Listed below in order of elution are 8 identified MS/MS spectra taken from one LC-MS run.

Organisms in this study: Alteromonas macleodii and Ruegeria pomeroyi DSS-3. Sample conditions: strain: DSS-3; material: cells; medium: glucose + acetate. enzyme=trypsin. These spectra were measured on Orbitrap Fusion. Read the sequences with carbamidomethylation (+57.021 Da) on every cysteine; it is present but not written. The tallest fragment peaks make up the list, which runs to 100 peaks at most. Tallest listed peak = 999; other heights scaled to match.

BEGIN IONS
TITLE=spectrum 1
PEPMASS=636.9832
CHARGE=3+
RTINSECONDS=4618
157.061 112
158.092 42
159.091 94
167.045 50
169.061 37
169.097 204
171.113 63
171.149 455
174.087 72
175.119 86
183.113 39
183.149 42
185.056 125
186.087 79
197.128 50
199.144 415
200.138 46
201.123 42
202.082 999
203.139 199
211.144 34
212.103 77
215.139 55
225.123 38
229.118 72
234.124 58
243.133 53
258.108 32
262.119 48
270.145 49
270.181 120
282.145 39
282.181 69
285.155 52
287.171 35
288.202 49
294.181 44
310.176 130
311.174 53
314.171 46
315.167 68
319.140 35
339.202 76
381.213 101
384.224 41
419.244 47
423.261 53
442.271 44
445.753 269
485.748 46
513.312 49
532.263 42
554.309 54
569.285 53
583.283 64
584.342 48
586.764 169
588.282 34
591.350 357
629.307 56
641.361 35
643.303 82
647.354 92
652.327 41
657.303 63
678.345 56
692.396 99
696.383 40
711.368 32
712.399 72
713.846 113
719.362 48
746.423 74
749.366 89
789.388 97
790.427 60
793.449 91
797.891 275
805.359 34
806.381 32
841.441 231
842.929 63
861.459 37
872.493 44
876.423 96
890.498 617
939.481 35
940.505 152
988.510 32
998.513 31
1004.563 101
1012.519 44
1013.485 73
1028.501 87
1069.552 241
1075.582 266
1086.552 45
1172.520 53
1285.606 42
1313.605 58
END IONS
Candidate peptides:
  SNIPALGGWHSHNDLYK [confident]
Molecular formula: C86H125N25O25
Precursor mass error: -0.0 ppm
Cleavages seen: 11 of 16
Precursor neutral mass: 1907.928 Da
Residues the ladder does not order: S1-N2, G7-W9, N13-D14, Y16-K17
Assigned peaks:
- 159.091: imm(W)
- 174.087: a2
- 185.056: b2-NH3
- 202.082: b2
- 282.181: internal-IPA
- 287.171: a3
- 310.176: y2
- 315.167: b3
- 339.202: internal-PALG
- 423.261: y3
- 532.263: y14³⁺
- 629.307: b12²⁺
- 652.327: y5
- 657.303: y11²⁺
- 713.846: y12²⁺
- 749.366: y13²⁺
- 789.388: y6
- 797.891: y14²⁺
- 876.423: y7
- 1013.485: y8
- 1313.605: y11

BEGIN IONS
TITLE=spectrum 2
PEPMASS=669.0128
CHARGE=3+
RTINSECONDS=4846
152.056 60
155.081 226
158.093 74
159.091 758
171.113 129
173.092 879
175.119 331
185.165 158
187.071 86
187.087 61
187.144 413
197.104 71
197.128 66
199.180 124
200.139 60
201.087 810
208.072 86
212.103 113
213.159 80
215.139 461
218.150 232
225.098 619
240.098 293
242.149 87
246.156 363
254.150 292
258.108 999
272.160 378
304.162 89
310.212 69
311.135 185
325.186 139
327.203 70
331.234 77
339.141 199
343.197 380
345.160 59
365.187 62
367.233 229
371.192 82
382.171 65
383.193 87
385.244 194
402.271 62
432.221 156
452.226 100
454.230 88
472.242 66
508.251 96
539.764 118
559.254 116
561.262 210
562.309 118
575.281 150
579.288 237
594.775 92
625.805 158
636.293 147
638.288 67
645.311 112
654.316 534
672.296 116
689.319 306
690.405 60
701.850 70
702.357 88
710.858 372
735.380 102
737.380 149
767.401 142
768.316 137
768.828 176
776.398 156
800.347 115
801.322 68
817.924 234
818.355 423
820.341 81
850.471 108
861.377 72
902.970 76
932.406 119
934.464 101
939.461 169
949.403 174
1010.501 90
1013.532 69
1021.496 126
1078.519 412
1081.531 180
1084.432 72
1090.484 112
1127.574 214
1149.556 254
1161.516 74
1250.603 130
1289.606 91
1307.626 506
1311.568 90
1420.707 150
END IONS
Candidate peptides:
  AEGITLIGTAGSDEKCALAK [confident]
Molecular formula: C84H145N23O31S
Precursor mass error: -1.6 ppm
Cleavages seen: 14 of 19
Precursor neutral mass: 2004.017 Da
Residues the ladder does not order: A1-E2, D13-C16, A19-K20
Assigned peaks:
- 171.113: internal-GI
- 173.092: a2
- 187.071: internal-EG
- 187.144: internal-IT-CO
- 197.128: internal-IT-H2O
- 200.139: y2-H2O
- 201.087: b2
- 215.139: internal-IT
- 218.150: y2
- 240.098: b3-H2O
- 254.150: internal-GIT-H2O
- 258.108: b3
- 272.160: internal-GIT
- 331.234: y3
- 343.197: a4
- 345.160: internal-CAL
- 371.192: b4
- 385.244: y4-NH3
- 402.271: y4
- 454.230: b5-H2O
- 472.242: b5
- 539.764: y10²⁺
- 575.281: y11²⁺
- 625.805: y12²⁺
- 645.311: y13-H2O²⁺
- 654.316: y13²⁺
- 701.850: y14-H2O²⁺
- 702.357: y14-H2O²⁺ iso1
- 710.858: y14²⁺
- 767.401: y15²⁺
- 817.924: y16²⁺
- 902.970: y18²⁺
- 934.464: y8
- 1021.496: y9
- 1078.519: y10
- 1149.556: y11
- 1250.603: y12
- 1289.606: y13-H2O
- 1307.626: y13
- 1420.707: y14
Likely also present: SHNIGEVHDGAATMDWMEQEQER (4+, m/z 668.28): y1 175.119, b2 225.098, y2 304.162, b3 339.141, y3 432.221, b4 452.226, y4 561.262, b6 638.288, y5 689.319, y7 949.403

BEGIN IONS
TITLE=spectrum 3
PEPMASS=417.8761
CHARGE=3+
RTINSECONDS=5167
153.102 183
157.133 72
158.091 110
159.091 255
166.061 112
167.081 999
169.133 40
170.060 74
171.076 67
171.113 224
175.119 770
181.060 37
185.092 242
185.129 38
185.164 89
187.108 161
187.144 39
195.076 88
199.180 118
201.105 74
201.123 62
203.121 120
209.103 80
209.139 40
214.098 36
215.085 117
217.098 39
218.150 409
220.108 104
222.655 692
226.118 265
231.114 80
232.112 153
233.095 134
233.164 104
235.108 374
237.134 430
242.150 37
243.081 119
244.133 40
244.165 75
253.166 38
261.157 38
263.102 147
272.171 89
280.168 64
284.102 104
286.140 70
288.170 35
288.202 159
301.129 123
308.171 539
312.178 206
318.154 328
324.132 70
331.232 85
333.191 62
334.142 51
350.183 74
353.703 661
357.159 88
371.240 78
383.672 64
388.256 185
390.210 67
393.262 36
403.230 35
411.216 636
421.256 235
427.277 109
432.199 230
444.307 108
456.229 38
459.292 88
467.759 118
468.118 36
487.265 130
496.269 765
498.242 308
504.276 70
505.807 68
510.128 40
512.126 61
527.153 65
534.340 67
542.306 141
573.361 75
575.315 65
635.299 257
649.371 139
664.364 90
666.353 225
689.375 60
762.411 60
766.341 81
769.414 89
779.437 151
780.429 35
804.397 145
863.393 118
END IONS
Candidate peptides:
  EMGIDFDLRR [confident]
Molecular formula: C53H86N16O17S
Precursor mass error: -1.0 ppm
Cleavages seen: 7 of 9
Precursor neutral mass: 1250.606 Da
Residues the ladder does not order: E1-M2, L8-R9
Assigned peaks:
- 158.091: y1-NH3
- 175.119: y1
- 222.655: y3²⁺
- 233.095: a2
- 243.081: b2-H2O
- 280.168: y4²⁺
- 286.140: internal-GID
- 353.703: y5²⁺
- 411.216: y6²⁺
- 427.277: y3-NH3
- 444.307: y3
- 467.759: y7²⁺
- 487.265: y8-H2O²⁺
- 496.269: y8²⁺
- 542.306: y4-NH3
- 689.375: y5-NH3
- 804.397: y6-NH3
Likely also present: VHALIDPQMVIPMHGEHR (5+, m/z 416.82): b2 237.134, b3 308.171, y2 312.178, b4 421.256, y4 498.242, b5 534.340, y5 635.299, b6 649.371, y6 766.341, y7 863.393

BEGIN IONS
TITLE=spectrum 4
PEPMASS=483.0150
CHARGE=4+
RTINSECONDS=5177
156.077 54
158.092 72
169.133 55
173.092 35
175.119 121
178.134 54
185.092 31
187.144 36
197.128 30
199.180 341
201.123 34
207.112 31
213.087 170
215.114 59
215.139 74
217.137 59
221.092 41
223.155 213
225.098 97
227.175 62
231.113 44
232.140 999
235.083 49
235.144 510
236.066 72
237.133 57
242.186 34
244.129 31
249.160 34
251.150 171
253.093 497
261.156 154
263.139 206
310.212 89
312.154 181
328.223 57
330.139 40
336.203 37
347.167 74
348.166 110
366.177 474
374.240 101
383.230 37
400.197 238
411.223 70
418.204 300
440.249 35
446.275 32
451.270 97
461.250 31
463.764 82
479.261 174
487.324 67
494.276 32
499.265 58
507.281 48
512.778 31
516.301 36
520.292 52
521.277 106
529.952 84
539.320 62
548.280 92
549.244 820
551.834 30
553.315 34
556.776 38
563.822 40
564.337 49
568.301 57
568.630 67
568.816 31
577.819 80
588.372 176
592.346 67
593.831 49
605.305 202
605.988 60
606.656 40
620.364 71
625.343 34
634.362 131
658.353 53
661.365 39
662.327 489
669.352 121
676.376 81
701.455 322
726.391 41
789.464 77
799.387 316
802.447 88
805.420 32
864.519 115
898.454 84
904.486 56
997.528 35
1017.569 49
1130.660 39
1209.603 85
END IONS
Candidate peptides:
  LLDHIKPDVVHIMADGR [confident]
Molecular formula: C85H141N25O24S
Precursor mass error: +0.4 ppm
Cleavages seen: 16 of 16
Precursor neutral mass: 1928.031 Da
Residues the ladder does not order: none
Assigned peaks:
- 158.092: y1-NH3
- 175.119: y1
- 185.092: internal-PD-CO
- 199.180: a2
- 213.087: internal-PD
- 215.114: y2-NH3
- 223.155: internal-HI-CO
- 225.098: internal-DH-CO
- 227.175: b2
- 232.140: y2
- 237.133: internal-VH
- 242.186: internal-IK
- 251.150: internal-HI
- 253.093: internal-DH
- 312.154: internal-PDV
- 330.139: y3-NH3
- 336.203: internal-VVH
- 347.167: y3
- 366.177: internal-LDH
- 400.197: y7²⁺
- 411.223: internal-PDVV
- 418.204: y4
- 440.249: internal-KPDV
- 461.250: b4-H2O
- 479.261: b4
- 499.265: y9²⁺
- 516.301: b9²⁺
- 529.952: y14³⁺
- 548.280: internal-PDVVH
- 549.244: y5
- 556.776: y10²⁺
- 592.346: b5
- 605.305: y11²⁺
- 605.988: y16³⁺
- 634.362: b11²⁺
- 661.365: internal-PDVVHI
- 662.327: y6
- 669.352: y12²⁺
- 799.387: y7
- 898.454: y8
- 997.528: y9
- 1130.660: b10
- 1209.603: y11

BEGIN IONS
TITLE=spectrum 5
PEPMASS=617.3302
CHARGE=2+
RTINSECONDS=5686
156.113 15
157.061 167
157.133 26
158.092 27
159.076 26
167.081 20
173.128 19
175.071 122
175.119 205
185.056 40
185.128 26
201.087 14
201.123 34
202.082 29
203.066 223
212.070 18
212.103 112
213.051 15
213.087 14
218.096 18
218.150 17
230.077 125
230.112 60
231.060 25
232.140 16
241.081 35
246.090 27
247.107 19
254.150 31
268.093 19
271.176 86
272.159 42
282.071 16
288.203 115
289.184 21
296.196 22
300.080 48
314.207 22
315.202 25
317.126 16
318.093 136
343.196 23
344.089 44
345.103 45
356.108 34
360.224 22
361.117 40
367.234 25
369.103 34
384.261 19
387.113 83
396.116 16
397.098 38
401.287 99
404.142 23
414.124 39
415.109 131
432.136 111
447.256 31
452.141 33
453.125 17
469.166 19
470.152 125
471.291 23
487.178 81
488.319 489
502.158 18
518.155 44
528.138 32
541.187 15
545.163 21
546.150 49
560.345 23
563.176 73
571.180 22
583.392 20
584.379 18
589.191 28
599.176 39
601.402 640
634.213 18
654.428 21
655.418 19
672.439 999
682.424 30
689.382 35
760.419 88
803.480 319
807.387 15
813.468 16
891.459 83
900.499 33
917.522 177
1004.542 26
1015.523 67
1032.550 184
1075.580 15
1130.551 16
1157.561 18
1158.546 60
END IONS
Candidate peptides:
  ASALMAELSAAAK [probable]
Molecular formula: C52H92N14O18S
Precursor mass error: +1.9 ppm
Cleavages seen: 10 of 12
Precursor neutral mass: 1232.646 Da
Residues the ladder does not order: A1-S2, A12-K13
Assigned peaks:
- 159.076: b2
- 201.123: y2-NH3
- 212.103: b3-H2O
- 218.150: y2
- 230.112: b3
- 271.176: y3-H2O
- 272.159: y3-NH3
- 289.184: y3
- 315.202: a4
- 343.196: b4
- 360.224: y4
- 447.256: y5
- 560.345: y6
- 689.382: y7
- 760.419: y8
- 891.459: y9
- 1004.542: y10
- 1075.580: y11
Likely also present: SDDNMALSILR (2+, m/z 617.81): y1 175.119, b2 203.066, y2 288.203, b3 318.093, y3 401.287, b4 432.136, y4 488.319, b5 563.176, y5 601.402, b6 634.213, y6 672.439, y7 803.480, y8 917.522, y9 1032.550

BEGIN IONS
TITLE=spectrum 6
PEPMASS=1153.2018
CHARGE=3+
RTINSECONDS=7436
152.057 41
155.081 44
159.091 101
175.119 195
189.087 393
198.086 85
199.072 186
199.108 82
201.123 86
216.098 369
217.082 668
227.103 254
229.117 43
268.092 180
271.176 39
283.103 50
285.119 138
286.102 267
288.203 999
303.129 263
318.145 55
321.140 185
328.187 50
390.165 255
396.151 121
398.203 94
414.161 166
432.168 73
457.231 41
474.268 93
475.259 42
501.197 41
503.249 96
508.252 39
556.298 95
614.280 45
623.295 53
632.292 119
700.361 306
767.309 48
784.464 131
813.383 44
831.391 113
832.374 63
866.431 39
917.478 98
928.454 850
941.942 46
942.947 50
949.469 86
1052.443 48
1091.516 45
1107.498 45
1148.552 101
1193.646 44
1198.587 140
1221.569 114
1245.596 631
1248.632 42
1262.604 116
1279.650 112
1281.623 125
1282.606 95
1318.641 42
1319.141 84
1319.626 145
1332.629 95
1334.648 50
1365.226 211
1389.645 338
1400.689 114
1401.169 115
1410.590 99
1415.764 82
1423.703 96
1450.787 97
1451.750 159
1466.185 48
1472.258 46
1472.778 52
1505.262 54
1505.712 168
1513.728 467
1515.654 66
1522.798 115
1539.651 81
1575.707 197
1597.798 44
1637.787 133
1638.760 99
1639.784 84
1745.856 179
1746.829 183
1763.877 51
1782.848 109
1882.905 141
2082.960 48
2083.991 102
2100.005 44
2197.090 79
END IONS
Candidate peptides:
  DTSQPEYLEAQIAEHGLWGSPGYPMPEADIR [confident]
Molecular formula: C153H225N39O51S
Precursor mass error: -2.8 ppm
Cleavages seen: 20 of 30
Precursor neutral mass: 3456.584 Da
Residues the ladder does not order: D1-T2, S3-Q4, P5-E6, E9-I12, A13-E14, G16-L17, P26-E27, A28-D29
Assigned peaks:
- 155.081: internal-PG
- 159.091: imm(W)
- 175.119: y1
- 189.087: a2
- 198.086: internal-SQ-H2O
- 199.072: b2-H2O
- 199.108: internal-PE-CO
- 201.123: internal-DI-CO
- 216.098: internal-SQ
- 217.082: b2
- 227.103: internal-PE
- 229.117: internal-DI
- 271.176: y2-NH3
- 286.102: b3-H2O
- 288.203: y2
- 318.145: internal-PGY
- 390.165: internal-PEY
- 414.161: b4-H2O
- 432.168: b4
- 474.268: y4
- 503.249: internal-PEYL
- 623.295: y11²⁺
- 632.292: internal-PEYLE
- 700.361: y6
- 813.383: y7-H2O
- 831.391: y7
- 928.454: y8
- 941.942: b17²⁺
- 1091.516: y9
- 1148.552: y10
- 1245.596: y11
- 1262.604: y23²⁺
- 1319.141: y24²⁺
- 1332.629: y12
- 1389.645: y13
- 1400.689: y25²⁺
- 1513.728: y27²⁺
- 1575.707: b14
- 1745.856: y16
- 1882.905: b17
- 2082.960: y19

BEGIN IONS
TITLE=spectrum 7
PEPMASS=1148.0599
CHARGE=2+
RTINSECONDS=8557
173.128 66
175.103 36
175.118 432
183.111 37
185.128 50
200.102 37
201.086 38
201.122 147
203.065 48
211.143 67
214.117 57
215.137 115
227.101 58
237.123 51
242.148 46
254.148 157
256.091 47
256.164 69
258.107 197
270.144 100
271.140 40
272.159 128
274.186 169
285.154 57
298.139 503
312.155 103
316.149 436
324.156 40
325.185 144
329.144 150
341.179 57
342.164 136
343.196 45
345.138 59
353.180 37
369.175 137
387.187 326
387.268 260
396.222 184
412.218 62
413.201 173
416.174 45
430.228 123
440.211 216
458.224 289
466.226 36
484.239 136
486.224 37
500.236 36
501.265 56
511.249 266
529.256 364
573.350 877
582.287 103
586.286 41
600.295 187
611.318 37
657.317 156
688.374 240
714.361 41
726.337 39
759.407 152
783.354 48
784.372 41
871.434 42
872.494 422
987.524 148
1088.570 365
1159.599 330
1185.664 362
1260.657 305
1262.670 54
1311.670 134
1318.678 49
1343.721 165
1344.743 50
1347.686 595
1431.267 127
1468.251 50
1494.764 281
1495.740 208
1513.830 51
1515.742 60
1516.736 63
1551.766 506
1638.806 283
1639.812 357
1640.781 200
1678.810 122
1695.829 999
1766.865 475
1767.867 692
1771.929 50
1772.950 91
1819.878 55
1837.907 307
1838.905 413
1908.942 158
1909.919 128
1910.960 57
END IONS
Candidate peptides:
  DSLAAAAGSGFSTATDLADWLVR [probable]
Molecular formula: C100H155N27O35
Precursor mass error: -5.5 ppm
Cleavages seen: 21 of 22
Precursor neutral mass: 2294.105 Da
Residues the ladder does not order: D1-S2
Assigned peaks:
- 173.128: internal-SL-CO
- 175.118: y1
- 183.111: internal-SL-H2O
- 185.128: internal-LA
- 200.102: internal-AAG
- 201.122: internal-SL
- 203.065: b2
- 214.117: internal-AAA
- 254.148: internal-SLA-H2O
- 256.164: internal-LAA
- 271.140: internal-AAAG
- 272.159: internal-SLA
- 274.186: y2
- 285.154: internal-AAAA
- 298.139: b3-H2O
- 316.149: b3
- 343.196: internal-SLAA
- 369.175: b4-H2O
- 387.187: b4
- 387.268: y3
- 430.228: a5
- 440.211: b5-H2O
- 458.224: b5
- 501.265: a6
- 511.249: b6-H2O
- 529.256: b6
- 573.350: y4
- 582.287: b7-H2O
- 600.295: b7
- 657.317: b8
- 688.374: y5
- 726.337: b9-H2O
- 759.407: y6
- 783.354: b10-H2O
- 872.494: y7
- 987.524: y8
- 1088.570: y9
- 1159.599: y10
- 1260.657: y11
- 1347.686: y12
- 1494.764: y13
- 1551.766: y14
- 1638.806: y15
- 1639.812: y15 iso1
- 1678.810: y16-NH3
- 1695.829: y16
- 1766.865: y17
- 1767.867: y17 iso1
- 1819.878: y18-H2O
- 1837.907: y18
- 1838.905: y18 iso1
- 1908.942: y19

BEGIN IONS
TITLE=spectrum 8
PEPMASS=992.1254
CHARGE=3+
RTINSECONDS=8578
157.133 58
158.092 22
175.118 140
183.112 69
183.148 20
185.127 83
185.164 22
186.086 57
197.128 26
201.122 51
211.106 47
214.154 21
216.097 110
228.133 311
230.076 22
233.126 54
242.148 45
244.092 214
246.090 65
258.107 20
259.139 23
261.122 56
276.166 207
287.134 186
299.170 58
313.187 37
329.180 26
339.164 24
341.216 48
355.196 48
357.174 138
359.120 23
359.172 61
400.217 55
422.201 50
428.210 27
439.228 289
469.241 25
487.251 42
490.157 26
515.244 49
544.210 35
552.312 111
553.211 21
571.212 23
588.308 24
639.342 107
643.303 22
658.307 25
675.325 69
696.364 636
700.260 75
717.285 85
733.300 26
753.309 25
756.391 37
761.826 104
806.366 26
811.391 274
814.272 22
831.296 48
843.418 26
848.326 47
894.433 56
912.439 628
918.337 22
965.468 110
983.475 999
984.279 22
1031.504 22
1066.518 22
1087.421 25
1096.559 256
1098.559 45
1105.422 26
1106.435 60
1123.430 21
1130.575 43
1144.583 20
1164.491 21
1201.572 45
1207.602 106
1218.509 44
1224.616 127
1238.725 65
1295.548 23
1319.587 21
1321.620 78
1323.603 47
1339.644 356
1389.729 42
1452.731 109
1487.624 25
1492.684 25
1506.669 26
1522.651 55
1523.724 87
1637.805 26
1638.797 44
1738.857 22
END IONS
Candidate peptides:
  LNMNDEMSTSITNAIDQLATDGSLYTR [confident]
Molecular formula: C122H200N34O48S2
Precursor mass error: -5.1 ppm
Cleavages seen: 20 of 26
Precursor neutral mass: 2973.354 Da
Residues the ladder does not order: L1-N2, N4-E6, S8-S10, N13-A14
Assigned peaks:
- 157.133: internal-AI-CO
- 158.092: y1-NH3
- 175.118: y1
- 183.112: internal-SI-H2O
- 185.127: internal-AI
- 186.086: internal-NA
- 201.122: internal-SI
- 211.106: b2-NH3
- 214.154: internal-QL-CO
- 216.097: internal-TN
- 228.133: b2
- 230.076: internal-ND
- 242.148: internal-QL
- 244.092: internal-DQ
- 246.090: internal-NM
- 259.139: y2-NH3
- 276.166: y2
- 287.134: internal-TNA
- 299.170: internal-NAI
- 313.187: internal-QLA
- 329.180: internal-ITN
- 357.174: internal-IDQ
- 359.120: internal-NDE
- 359.172: b3
- 400.217: internal-ITNA
- 422.201: y3-NH3
- 428.210: internal-AIDQ
- 439.228: y3
- 490.157: internal-MNDE
- 552.312: y4
- 571.212: b5-NH3
- 639.342: y5
- 696.364: y6
- 700.260: b6-NH3
- 717.285: b6
- 811.391: y7
- 831.296: b7-NH3
- 848.326: b7
- 894.433: y8-H2O
- 912.439: y8
- 918.337: b8-NH3
- 965.468: y9-H2O
- 983.475: y9
- 1096.559: y10
- 1105.422: b10-H2O
- 1123.430: b10
- 1218.509: b11-H2O
- 1224.616: y11
- 1339.644: y12
- 1452.731: y13
- 1522.651: b14
- 1637.805: y15
- 1638.797: y15 iso1
- 1738.857: y16